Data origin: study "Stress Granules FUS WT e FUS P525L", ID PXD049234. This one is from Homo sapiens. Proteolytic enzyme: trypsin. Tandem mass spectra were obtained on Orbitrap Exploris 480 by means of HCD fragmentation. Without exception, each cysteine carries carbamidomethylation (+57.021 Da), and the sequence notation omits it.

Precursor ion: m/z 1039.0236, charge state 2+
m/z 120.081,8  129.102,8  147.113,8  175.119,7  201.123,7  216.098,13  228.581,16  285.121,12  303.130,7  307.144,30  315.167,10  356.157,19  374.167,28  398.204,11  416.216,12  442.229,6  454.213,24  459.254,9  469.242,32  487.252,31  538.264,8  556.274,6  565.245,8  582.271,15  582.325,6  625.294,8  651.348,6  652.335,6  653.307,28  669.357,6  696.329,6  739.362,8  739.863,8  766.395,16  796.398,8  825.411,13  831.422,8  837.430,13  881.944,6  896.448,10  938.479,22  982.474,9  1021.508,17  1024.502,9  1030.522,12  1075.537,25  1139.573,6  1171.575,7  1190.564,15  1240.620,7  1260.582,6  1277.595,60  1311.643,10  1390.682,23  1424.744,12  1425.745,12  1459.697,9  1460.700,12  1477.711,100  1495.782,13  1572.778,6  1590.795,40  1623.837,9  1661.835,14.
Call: ISNTAISISDHTALAQFCK
How sure: confident, 99%
Elemental formula: C89H145N25O30S; Calculated mass: 2076.0310 Da; Error: +0.8 ppm; Bonds covered: 18 of 18; Source protein: Trifunctional purine biosynthetic protein adenosine-3 (GART, P22102); Taxon: Homo sapiens; Order not shown by the fragments: none
Ion assignments: 147.113 [y1]; 307.144 [y2]; 454.213 [y3]; 582.271 [y4]; 653.307 [y5]; 766.395 [y6]; 837.430 [y7]; 938.479 [y8]; 1075.537 [y9]; 1190.564 [y10]; 1277.595 [y11]; 1390.682 [y12]; 1477.711 [y13]; 739.362 [y13^2]; 1590.795 [y14]; 1661.835 [y15]; 831.422 [y15^2]; 881.944 [y16^2]; 982.474 [y18^2]; 201.123 [b2]; 315.167 [b3]; 416.216 [b4]; 487.252 [b5]; 1139.573 [b11]; 1240.620 [b12]; 1424.744 [b14]; 1495.782 [b15]; 1623.837 [b16]; 129.102 [y1-H2O]; 565.245 [y4-NH3]; 1459.697 [y13-H2O]; 1572.778 [y14-H2O]; 398.204 [b4-H2O]; 469.242 [b5-H2O]; 582.325 [b6-H2O]; 669.357 [b7-H2O]; 459.254 [a5]; 216.098 [int(NT)]; 285.121 [int(SNT-H2O)]; 303.130 [int(SNT)]; 374.167 [int(SNTA)]; 120.081 [imm(F)]; 739.863 [y13^2 M+1]; 1425.745 [b14 M+1]; 1460.700 [y13-H2O M+1]